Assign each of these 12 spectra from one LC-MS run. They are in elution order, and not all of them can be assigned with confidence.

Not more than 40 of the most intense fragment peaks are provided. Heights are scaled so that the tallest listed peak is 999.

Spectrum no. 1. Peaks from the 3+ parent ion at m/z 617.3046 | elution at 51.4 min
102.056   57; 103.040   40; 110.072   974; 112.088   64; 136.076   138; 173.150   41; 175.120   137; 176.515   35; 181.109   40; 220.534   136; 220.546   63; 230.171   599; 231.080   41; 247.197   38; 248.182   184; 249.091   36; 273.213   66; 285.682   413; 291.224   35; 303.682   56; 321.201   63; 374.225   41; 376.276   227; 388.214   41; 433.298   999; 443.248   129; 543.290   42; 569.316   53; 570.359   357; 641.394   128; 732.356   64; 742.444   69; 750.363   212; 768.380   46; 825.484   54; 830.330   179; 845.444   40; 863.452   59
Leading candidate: (+229.16)-GSS(+79.97)YGSLM(+15.99)TAHGK(+229.16) (confidence 0.80); else (+229.16)-GSSYGS(+79.97)LM(+15.99)TAHGK(+229.16) (confidence 0.15)
These differ only in where the modification sits.
Peak labels (top candidate):
433.298,y2
110.072,imm H
230.171,tag ion
285.682,y3^2
570.359,y3
376.276,y1
750.363,b6-98
830.330,b6-18
136.076,imm Y
443.248,b3-98
641.394,y4
742.444,y5
321.201,y4^2
863.452,b7-98
825.484,y6-64
231.080,internal M(+15.99)T-18
374.225,b2
249.091,internal M(+15.99)T

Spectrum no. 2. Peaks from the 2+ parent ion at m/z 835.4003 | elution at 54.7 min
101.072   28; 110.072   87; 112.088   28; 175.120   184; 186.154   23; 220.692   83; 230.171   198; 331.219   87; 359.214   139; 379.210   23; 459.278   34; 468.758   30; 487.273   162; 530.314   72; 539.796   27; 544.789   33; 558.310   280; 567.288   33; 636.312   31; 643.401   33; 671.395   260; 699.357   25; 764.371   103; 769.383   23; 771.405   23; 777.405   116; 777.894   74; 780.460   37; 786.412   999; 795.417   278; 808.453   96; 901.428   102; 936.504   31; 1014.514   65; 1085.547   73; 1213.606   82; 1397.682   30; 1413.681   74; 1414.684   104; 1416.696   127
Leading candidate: (+229.16)-EQALHQS(+79.97)TYQR (confidence 0.95)
Peak labels:
786.412,precursor-98^2
558.310,b3
671.395,b4
230.171,tag ion
175.120,y1
487.273,b2
359.214,b1
764.371,y6-98
901.428,y7-98
808.453,b5
110.072,imm H
331.219,a1
1213.606,y10-98
1085.547,y9-98
530.314,a3
1014.514,y8-98
780.460,a5
459.278,a2
643.401,a4
567.288,y4
936.504,b6
636.312,y5-98
468.758,b6^2
112.088,imm R-17
101.072,imm Q
699.357,b10-98^2
379.210,internal LHQ

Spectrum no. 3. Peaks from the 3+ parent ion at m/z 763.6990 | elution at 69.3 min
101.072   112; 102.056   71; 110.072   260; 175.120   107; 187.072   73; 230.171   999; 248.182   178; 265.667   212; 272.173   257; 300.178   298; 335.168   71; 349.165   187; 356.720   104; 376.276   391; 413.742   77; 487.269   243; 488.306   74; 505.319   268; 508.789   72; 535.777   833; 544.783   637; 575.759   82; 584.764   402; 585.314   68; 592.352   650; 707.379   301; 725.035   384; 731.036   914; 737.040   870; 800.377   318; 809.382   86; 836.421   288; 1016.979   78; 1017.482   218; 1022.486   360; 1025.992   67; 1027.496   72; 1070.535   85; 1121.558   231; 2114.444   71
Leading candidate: (+229.16)-SGRS(+79.97)LNEDVGEEDSEK(+229.16) (confidence 0.95); else (+229.16)-S(+79.97)GRSLNEDVGEEDSEK(+229.16) (confidence 0.05)
These differ only in where the modification sits.
Peak labels (top candidate):
230.171,tag ion
731.036,precursor-98^3
535.777,b8-98^2
592.352,y3
584.764,b8^2
376.276,y1
1022.486,y7
800.377,b13-98^2
707.379,y4
300.178,b4-98^2
836.421,y5
505.319,y2
1121.558,y8
265.667,b3^2
349.165,b4^2
356.720,b5-98^2
575.759,b8-18^2
413.742,b6-98^2
187.072,internal GE
102.056,imm E
585.314,b9-98^2

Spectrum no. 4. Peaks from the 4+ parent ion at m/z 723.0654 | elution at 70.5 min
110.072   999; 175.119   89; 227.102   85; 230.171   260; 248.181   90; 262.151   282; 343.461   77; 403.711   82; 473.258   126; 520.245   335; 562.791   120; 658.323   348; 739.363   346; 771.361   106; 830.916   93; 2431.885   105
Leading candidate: (+229.16)-DQFGS(+79.97)S(+79.97)HSLPEVQQHM(+15.99)REESR (confidence 0.30); else (+229.16)-DQFGS(+79.97)SHS(+79.97)LPEVQQHM(+15.99)REESR (confidence 0.30); else (+229.16)-DQFGSS(+79.97)HS(+79.97)LPEVQQHM(+15.99)REESR (confidence 0.30)
These differ only in where the modification sits.
Peak labels (top candidate):
110.072,imm H
658.323,y10^2
739.363,y12-64^2
520.245,y4
262.151,y2
230.171,tag ion
473.258,b2
771.361,y12^2
175.119,y1
227.102,internal PE

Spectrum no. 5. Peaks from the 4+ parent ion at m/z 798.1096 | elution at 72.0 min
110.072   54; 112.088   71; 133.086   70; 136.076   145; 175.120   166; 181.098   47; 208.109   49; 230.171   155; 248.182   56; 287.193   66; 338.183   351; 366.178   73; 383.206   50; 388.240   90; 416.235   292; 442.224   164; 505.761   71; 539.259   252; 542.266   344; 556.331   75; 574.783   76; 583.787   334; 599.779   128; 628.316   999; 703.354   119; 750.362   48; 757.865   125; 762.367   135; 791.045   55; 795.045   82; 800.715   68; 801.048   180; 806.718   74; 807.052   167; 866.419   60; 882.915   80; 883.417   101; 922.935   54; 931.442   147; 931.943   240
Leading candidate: (+229.16)-GEPDPERSS(+79.97)PPM(+15.99)LSADDAEYPREYR (confidence 0.70); else (+229.16)-GEPDPERS(+79.97)SPPM(+15.99)LSADDAEYPREYR (confidence 0.15)
These differ only in where the modification sits.
Peak labels (top candidate):
628.316,b4
338.183,y2
542.266,y8^2
583.787,b9-98^2
416.235,b2
175.120,y1
442.224,y6^2
230.171,tag ion
136.076,imm Y
599.779,y9^2
703.354,y5-17
388.240,a2
505.761,b7^2
112.088,imm R-17
287.193,b1
866.419,y6-17
383.206,internal PER

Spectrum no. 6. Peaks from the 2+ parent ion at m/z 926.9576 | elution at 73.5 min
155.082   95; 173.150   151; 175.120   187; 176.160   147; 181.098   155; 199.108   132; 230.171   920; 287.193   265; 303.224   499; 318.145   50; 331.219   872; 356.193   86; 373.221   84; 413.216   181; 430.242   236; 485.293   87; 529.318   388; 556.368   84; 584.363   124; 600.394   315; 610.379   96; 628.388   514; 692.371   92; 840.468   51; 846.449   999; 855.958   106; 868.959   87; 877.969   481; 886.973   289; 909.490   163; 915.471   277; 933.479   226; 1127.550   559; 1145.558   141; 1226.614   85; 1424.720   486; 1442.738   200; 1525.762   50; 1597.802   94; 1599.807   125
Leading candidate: (+229.16)-TPTVPDS(+79.97)PGYVGPTR (confidence 0.99)
Peak labels:
846.449,y8
230.171,tag ion
331.219,b1
1127.550,y11-98
628.388,b4
303.224,a1
1424.720,y14-98
877.969,precursor-98^2
529.318,b3
600.394,a4
915.471,y9-98
430.242,y4
175.120,y1
413.216,y4-17
909.490,b7-98
181.098,internal PT-18
199.108,internal PT
610.379,b4-18
155.082,internal PG
692.371,y6
356.193,y3-17
373.221,y3
840.468,b6
318.145,internal PGY

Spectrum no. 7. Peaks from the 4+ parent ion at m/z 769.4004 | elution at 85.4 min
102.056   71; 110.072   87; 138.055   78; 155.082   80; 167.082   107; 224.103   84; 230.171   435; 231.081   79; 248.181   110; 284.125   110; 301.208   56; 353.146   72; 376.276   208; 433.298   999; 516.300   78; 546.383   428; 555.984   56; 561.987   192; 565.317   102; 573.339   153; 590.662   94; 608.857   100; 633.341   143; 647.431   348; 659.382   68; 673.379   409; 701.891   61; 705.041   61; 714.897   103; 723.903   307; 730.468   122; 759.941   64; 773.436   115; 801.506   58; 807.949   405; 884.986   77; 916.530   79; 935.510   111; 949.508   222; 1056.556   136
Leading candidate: (+229.16)-AGSASQGK(+229.16)AETVS(+79.97)PGEVDAM(+15.99)TLGK(+229.16) (confidence 0.98)
Peak labels:
433.298,y2
230.171,tag ion
546.383,y3
673.379,b10^2
807.949,b13-98^2
647.431,y4
723.903,b11^2
949.508,b16-98^2
376.276,y1
573.339,b8^2
633.341,y10^2
1056.556,b18-98^2
730.468,y5-64
773.436,b12^2
284.125,internal PGE
714.897,b11-18^2
608.857,b9^2
155.082,internal PG
916.530,y7-64
516.300,b4
884.986,b15-98^2
102.056,imm E
801.506,y6-64
301.208,b1

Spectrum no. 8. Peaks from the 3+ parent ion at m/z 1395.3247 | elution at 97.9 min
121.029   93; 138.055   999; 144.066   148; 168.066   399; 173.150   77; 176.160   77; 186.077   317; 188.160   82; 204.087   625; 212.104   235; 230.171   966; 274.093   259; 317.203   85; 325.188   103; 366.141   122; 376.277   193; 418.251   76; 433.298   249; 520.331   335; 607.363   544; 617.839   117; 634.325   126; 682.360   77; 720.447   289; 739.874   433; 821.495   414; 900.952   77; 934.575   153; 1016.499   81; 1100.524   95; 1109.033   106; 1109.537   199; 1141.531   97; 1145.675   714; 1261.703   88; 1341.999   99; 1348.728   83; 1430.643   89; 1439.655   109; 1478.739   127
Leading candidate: (+229.16)-STSENK(+229.16)EEDM(+15.99)LSGTEADAGC(+57.02)GLS(+79.97)DPNLTLSSGK(+229.16) (confidence 0.40); else (+229.16)-STSENK(+229.16)EEDM(+15.99)LS(+79.97)GTEADAGC(+57.02)GLSDPNLTLSSGK(+229.16) (confidence 0.30); else (+229.16)-STSENK(+229.16)EEDM(+15.99)LSGT(+79.97)EADAGC(+57.02)GLSDPNLTLSSGK(+229.16) (confidence 0.20)
These differ only in where the modification sits.
Peak labels (top candidate):
230.171,tag ion
1145.675,y9
607.363,y4
739.874,b9^2
821.495,y6
520.331,y3
720.447,y5
433.298,y2
212.104,internal PN
376.277,y1
934.575,y7
1478.739,b9
634.325,b4
617.839,b7^2
325.188,internal PNL
1141.531,b17-17^2
317.203,b1
682.360,b8^2
418.251,b2

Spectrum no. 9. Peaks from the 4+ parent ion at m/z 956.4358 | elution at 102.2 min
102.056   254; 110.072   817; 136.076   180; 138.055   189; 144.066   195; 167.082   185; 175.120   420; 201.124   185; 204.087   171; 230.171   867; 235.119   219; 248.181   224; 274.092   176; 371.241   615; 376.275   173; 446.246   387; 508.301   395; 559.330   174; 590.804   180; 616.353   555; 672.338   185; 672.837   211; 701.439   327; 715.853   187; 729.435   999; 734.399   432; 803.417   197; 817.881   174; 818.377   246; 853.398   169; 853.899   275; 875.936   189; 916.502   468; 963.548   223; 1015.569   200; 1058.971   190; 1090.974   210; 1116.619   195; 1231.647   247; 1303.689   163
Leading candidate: (+229.16)-TDIGLPHC(+57.02)GYSM(+15.99)GASSDADLEADTVLS(+79.97)PEHPVR (confidence 0.99)
Peak labels:
729.435,b5
230.171,tag ion
110.072,imm H
371.241,y3
616.353,b4
916.502,y8-98
734.399,y6
175.120,y1
508.301,y4
446.246,b2
701.439,a5
853.899,b14^2 iso1
102.056,imm E
1231.647,y11-98
818.377,b13^2 iso1
963.548,b7
235.119,internal PH
672.837,b10^2 iso1
1090.974,b19^2
1015.569,y9-98
803.417,y7-98
1116.619,y10-98
715.853,b11^2
201.124,internal TV
672.338,b10^2
590.804,b9^2
136.076,imm Y
817.881,b13^2
559.330,b3
853.398,b14^2

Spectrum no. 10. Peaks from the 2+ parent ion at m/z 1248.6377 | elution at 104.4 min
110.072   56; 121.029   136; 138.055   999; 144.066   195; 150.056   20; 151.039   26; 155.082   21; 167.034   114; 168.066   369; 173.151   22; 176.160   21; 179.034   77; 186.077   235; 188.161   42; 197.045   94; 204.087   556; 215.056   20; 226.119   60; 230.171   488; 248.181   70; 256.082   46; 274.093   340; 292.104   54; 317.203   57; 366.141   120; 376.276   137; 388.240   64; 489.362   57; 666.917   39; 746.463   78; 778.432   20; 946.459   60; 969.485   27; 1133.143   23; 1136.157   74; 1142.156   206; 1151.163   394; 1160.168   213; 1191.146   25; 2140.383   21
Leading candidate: (+229.16)-SAS(+79.97)QS(+79.97)SLDK(+229.16)LDQELK(+229.16) (confidence 0.35); else (+229.16)-SAS(+79.97)QSS(+79.97)LDK(+229.16)LDQELK(+229.16) (confidence 0.30); else (+229.16)-SASQS(+79.97)S(+79.97)LDK(+229.16)LDQELK(+229.16) (confidence 0.20)
These differ only in where the modification sits.
Peak labels (top candidate):
230.171,tag ion
376.276,y1
746.463,y4
388.240,b2
489.362,y2
317.203,b1

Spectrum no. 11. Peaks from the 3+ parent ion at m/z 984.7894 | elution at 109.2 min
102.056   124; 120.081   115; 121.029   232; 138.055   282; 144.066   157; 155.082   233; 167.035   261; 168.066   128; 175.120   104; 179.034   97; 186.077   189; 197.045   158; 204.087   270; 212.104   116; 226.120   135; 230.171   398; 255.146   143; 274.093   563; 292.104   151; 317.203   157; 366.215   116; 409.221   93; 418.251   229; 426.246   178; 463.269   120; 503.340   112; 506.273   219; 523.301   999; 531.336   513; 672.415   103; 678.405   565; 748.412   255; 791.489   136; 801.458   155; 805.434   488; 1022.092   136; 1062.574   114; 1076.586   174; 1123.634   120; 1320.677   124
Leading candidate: (+229.16)-STLFLS(+79.97)TDAGDEDGGDSGLGPGAPPGPR (confidence 0.70); else (+229.16)-STLFLST(+79.97)DAGDEDGGDSGLGPGAPPGPR (confidence 0.20)
These differ only in where the modification sits.
Peak labels (top candidate):
523.301,y5
678.405,b4
531.336,b3
805.434,y9
230.171,tag ion
748.412,y8
155.082,internal GP
418.251,b2
506.273,y5-17
426.246,y4
1076.586,b8-98
317.203,b1
255.146,y2-17
791.489,b5
226.120,internal PGA
102.056,imm E
212.104,internal GPG
120.081,imm F
1062.574,y12
503.340,a3
175.120,y1
409.221,y4-17

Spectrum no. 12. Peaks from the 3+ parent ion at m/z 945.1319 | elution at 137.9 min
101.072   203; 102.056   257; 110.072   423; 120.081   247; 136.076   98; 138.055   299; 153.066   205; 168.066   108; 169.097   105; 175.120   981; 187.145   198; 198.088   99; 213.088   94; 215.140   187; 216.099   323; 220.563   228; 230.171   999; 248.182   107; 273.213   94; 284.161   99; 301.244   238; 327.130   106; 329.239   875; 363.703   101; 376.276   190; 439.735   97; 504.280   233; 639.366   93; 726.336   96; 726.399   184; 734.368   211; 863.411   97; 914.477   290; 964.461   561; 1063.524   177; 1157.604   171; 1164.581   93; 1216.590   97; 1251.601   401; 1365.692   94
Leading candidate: (+229.16)-VPSS(+79.97)GSSTLENTLSTVTETETLDR (confidence 0.35); else (+229.16)-VPS(+79.97)SGSSTLENTLSTVTETETLDR (confidence 0.30); else (+229.16)-VPSSGS(+79.97)STLENTLSTVTETETLDR (confidence 0.25)
These differ only in where the modification sits.
Peak labels (top candidate):
230.171,tag ion
175.120,y1
329.239,b1
964.461,y8
1251.601,y11
216.099,internal NT
914.477,b8-98
102.056,imm E
301.244,a1
504.280,y4
734.368,y6
187.145,internal TL-28
215.140,internal TL
726.399,b6-98
1063.524,y9
198.088,internal NT-18
863.411,y7
1164.581,y10
639.366,b5-98

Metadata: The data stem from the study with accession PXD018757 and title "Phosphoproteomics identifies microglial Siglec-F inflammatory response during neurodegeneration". Source species: Mus musculus. Sample details: method: TMT labelled, phosphopeptide enrichment, LC-MS/MS. The proteins underwent trypsin digestion. Fragmentation by HCD.